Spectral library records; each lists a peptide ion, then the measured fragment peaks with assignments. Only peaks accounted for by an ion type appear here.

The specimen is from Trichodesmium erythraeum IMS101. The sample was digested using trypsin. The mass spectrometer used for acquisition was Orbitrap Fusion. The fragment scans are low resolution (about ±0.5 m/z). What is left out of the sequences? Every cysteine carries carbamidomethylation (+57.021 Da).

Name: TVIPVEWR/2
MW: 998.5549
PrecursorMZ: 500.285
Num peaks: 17
158.18 3 y1-NH3
173.22 56 a2
175.19 9 y1
201.16 45 b2
343.72 17 y5++
361.22 23 y2
362.20 5 y2 isotope
490.28 11 y3
491.24 3 y3 isotope
589.32 14 y4
590.33 5 y4 isotope
669.30 6 y5-NH3
670.38 3 y5-NH3 isotope
686.38 100 y5
687.31 44 y5 isotope
799.42 25 y6
800.39 13 y6 isotope
Probability: 0.99

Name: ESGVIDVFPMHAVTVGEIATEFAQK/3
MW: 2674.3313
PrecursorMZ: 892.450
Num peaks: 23
147.10 24 y1
256.10 27 b3-H2O
274.08 100 b3
345.10 51 a4
346.13 74 y3
355.09 78 b4-H2O
373.12 48 b4
493.25 48 y4
583.25 29 b6-H2O
601.24 27 b6
622.28 44 y5
723.39 54 y6
776.35 28 y7-H2O
794.40 62 y7
795.36 32 y7 isotope
801.42 29 y15++ or y22+++
907.45 31 y8
1093.54 54 y10
1192.56 27 y11
1193.59 25 y11 isotope
1293.63 37 y12
1294.59 36 y12 isotope
1463.77 24 y14
Probability: 0.99